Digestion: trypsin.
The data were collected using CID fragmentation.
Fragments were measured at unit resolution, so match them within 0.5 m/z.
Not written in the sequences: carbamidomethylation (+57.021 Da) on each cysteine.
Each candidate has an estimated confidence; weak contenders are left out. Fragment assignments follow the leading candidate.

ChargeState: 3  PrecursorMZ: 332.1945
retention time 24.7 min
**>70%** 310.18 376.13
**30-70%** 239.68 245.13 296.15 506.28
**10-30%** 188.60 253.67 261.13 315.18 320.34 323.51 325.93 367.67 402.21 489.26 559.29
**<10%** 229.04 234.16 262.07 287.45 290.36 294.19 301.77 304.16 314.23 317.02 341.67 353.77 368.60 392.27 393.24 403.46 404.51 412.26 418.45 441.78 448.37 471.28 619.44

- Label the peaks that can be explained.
  y3 (261.13), y4 (376.13), y4 2+ (188.60), y5 (489.26), y5 2+ (245.13), y9 2+ (448.37), b3 (294.19), b4 (393.24), b5 (506.28), b5 2+ (253.67), b6 (619.44), b6 2+ (310.18), b7 2+ (367.67)

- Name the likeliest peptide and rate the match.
  1. VHGVILDGGK - 0.99